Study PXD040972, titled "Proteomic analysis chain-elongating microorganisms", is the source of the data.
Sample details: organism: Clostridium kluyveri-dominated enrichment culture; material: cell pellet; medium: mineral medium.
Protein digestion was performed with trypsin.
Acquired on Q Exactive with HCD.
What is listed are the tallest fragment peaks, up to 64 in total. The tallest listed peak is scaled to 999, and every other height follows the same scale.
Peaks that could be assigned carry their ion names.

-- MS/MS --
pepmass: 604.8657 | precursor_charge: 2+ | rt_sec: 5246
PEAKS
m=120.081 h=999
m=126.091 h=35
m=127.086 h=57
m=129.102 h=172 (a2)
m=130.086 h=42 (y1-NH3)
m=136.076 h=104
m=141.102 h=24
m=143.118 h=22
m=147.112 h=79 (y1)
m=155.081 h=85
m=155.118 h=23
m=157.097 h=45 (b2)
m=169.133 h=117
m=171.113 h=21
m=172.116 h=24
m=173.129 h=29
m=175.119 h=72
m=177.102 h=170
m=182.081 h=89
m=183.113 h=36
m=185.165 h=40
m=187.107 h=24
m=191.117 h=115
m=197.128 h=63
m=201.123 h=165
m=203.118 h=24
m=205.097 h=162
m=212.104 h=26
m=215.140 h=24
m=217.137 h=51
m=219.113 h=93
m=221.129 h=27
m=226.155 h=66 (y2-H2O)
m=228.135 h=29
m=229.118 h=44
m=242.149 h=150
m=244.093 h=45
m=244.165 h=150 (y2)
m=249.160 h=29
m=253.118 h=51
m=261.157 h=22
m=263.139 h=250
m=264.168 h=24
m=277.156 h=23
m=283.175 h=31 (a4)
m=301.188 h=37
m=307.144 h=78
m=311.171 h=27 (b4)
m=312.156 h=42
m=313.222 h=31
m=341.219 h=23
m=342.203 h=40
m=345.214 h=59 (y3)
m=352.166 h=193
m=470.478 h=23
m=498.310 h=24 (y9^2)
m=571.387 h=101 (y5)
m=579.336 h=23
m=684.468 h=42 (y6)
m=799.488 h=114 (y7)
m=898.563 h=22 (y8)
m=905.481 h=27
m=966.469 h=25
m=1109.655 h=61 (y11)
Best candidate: VGGPVDILLTPK (confidence 0.99)
Formula: C56H97N13O16
Monoisotopic mass: 1207.7176 Da
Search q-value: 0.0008
Precursor neutral mass: 1207.717 Da